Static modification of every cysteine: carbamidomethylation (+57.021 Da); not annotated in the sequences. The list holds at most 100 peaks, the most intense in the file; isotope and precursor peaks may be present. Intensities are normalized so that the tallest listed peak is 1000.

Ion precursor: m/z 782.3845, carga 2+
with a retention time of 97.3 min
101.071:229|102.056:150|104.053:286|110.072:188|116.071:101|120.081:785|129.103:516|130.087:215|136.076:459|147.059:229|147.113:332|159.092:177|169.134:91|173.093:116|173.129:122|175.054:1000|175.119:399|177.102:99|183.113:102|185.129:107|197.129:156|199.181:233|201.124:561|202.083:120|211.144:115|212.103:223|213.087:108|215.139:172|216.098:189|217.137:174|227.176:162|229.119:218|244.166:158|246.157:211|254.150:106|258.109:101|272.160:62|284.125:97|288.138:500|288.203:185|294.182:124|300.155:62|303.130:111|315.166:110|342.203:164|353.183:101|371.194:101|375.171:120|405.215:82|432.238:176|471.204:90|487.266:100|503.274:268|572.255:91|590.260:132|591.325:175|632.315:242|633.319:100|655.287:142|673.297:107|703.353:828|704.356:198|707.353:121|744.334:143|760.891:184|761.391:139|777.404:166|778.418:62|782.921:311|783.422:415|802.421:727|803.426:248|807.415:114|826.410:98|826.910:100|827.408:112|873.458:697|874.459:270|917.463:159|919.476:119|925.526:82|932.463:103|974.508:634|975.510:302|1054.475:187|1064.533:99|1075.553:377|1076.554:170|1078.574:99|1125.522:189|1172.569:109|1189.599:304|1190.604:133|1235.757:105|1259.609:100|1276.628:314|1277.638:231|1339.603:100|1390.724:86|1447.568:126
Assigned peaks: [(102.06, "E immonium"), (104.05, "M immonium"), (147.06, "a1"), (159.09, "W immonium"), (173.09, "int TA"), (173.13, "int LS-CO"), (175.05, "b1"), (175.12, "y1"), (183.11, "int LS-H2O"), (201.12, "int LS"), (202.08, "int SN"), (216.10, "int NT"), (246.16, "y2"), (254.15, "int TAV-H2O"), (272.16, "int TAV"), (288.14, "b2"), (300.16, "int VAE"), (303.13, "int SNT"), (315.17, "int LSN"), (371.19, "int AVAE"), (375.17, "b3"), (432.24, "y3"), (471.20, "b4-H2O"), (503.27, "y4"), (572.26, "b5-H2O"), (590.26, "b5"), (632.32, "y5"), (633.32, "y5 iso1"), (673.30, "b6-H2O"), (703.35, "y6"), (704.36, "y6 iso1"), (744.33, "b7-H2O"), (802.42, "y7"), (803.43, "y7 iso1"), (873.46, "y8"), (874.46, "y8 iso1"), (974.51, "y9"), (975.51, "y9 iso1"), (1075.55, "y10"), (1076.55, "y10 iso1"), (1172.57, "y11-NH3"), (1189.60, "y11"), (1190.60, "y11 iso1"), (1259.61, "y12-NH3"), (1276.63, "y12"), (1277.64, "y12 iso1")]
Best match: (carb)-MLSNTTAVAEAWAR - near certain
Modifications: carbamylation on the N-terminus
Molecular formula: C66H106N20O22S
Monoisotopic mass: 1562.7511 Da
Mass error: +2.1 ppm
Explained intensity: 56%
Bond coverage: 13 of 13
Protein: Tubulin alpha-1C chain (TUBA1C, Q9BQE3)
Location: 377-390
Precursor neutral mass: 1562.754 Da

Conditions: Sample species: Homo sapiens. Experimental condition: material: bladder tissue; method: LC-MS/MS, Q Exactive HF. Fragment ions were generated by HCD.